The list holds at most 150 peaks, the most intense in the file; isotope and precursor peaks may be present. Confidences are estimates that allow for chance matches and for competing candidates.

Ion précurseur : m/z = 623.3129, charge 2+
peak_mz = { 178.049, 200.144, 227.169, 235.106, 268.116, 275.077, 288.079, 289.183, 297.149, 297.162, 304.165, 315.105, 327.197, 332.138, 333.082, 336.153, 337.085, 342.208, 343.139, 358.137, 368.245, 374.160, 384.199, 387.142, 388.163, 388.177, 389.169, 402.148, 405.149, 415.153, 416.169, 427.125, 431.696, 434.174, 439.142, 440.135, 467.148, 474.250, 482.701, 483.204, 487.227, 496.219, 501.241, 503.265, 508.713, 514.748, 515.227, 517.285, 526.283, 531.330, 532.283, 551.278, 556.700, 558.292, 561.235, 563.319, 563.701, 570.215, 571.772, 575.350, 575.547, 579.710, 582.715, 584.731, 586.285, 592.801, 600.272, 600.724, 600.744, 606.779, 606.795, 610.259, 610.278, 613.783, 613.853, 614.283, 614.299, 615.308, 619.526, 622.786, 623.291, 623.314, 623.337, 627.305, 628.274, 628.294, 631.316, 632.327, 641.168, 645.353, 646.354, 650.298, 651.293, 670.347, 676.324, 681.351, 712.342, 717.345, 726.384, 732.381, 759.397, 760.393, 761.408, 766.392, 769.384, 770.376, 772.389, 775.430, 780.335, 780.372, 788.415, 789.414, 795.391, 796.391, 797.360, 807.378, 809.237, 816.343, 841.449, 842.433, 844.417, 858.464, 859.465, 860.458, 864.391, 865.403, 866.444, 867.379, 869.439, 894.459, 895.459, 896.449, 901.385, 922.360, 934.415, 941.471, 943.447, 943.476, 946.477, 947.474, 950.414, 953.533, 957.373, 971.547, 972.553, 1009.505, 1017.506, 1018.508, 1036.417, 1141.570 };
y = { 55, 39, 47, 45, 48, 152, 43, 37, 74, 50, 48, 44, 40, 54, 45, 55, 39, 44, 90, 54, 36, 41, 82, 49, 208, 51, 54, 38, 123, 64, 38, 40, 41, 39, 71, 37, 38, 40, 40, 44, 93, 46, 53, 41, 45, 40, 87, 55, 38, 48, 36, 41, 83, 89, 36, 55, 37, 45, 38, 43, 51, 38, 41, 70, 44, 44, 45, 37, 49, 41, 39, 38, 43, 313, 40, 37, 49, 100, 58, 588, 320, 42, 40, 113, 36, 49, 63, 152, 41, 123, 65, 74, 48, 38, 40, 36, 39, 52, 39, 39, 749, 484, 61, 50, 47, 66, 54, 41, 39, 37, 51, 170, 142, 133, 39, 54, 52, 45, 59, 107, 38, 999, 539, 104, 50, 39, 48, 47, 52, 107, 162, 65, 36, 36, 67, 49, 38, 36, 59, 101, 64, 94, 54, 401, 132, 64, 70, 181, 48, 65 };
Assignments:
* 645.353 = y6
* 759.397 = y7
* 858.464 = y8
* 971.547 = y9
* 275.077 = b2
* 388.163 = b3
* 487.227 = b4
* 901.385 = b8
* 953.533 = y9-H2O
* 623.314 = parent^2+
* 358.137 = int(NDQ)
* 415.153 = int(NDQG)
* 389.169 = b3 M+1
* 646.354 = y6 M+1
* 859.465 = y8 M+1
* 972.553 = y9 M+1
Potential peptides:
1. NC(cam)LVNDQGVVK [90%]
Modified residues: carbamidomethylation on C2; Chemical formula: C51H88N16O18S; Monoisotopic mass: 1244.6183 Da; Precursor mass error: -5.7 ppm; Share of listed intensity explained: 30%; From protein: Tyrosine-protein kinase BTK (BTK, Q06187); Location: 526-536; Species: Homo sapiens; Precursor neutral mass: 1244.611 Da; Order not shown by the fragments: N1-C2, D6-G8, V9-K11

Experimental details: Sample origin: Homo sapiens. The sample: material: esophagogastric junction tissue. The digest was prepared with trypsin. MS used: autoflex.